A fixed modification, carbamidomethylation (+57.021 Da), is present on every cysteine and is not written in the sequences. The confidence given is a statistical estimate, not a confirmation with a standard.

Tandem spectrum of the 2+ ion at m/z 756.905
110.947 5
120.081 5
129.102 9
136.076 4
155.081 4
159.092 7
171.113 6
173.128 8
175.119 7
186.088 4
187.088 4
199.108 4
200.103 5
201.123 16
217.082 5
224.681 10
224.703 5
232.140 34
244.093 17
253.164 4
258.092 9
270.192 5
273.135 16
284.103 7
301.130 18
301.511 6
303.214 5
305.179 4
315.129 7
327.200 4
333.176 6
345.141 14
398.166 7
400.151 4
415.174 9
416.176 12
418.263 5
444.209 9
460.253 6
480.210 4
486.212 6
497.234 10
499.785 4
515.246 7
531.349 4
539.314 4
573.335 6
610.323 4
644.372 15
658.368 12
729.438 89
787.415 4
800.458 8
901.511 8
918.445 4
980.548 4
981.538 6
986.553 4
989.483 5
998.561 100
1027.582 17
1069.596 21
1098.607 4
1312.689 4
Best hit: VTDQAPTGVALLDGR (99%)
Modifications: none | Share of listed intensity explained: 51% | Bonds covered: 10 of 14 | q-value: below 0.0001 | Protein: GPP34 family phosphoprotein (OGH68_22420, A0ABY6IDM5) | Protein positions: 54-68 | Species: Streptomyces peucetius | Order not shown by the fragments: V1-T2, D3-Q4, G8-V9, L12-D13
Assigned peaks: 171.113 = int VA; 173.128 = a2; 175.119 = y1; 199.108 = int PT; 200.103 = int QA; 201.123 = b2; 217.082 = int TD; 232.140 = y2; 244.093 = int DQ; 315.129 = int DQA; 345.141 = int TDQ; 416.176 = int TDQA; 444.209 = b4; 460.253 = y4; 497.234 = b5-H2O; 499.785 = y10^2+; 515.246 = b5; 573.335 = y5; 644.372 = y6; 800.458 = y8; 901.511 = y9; 980.548 = y10-H2O; 981.538 = y10-NH3; 998.561 = y10; 1069.596 = y11; 1312.689 = y13

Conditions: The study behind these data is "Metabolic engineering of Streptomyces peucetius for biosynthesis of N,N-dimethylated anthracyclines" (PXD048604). Organism of origin: Streptomyces peucetius subsp. caesius. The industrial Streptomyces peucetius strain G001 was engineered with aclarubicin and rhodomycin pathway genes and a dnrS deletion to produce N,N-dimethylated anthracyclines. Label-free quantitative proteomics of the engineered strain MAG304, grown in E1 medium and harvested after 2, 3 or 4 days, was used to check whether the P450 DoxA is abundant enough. Proteins were subjected to digestion with trypsin. Data were collected with HCD fragmentation on Q Exactive HF.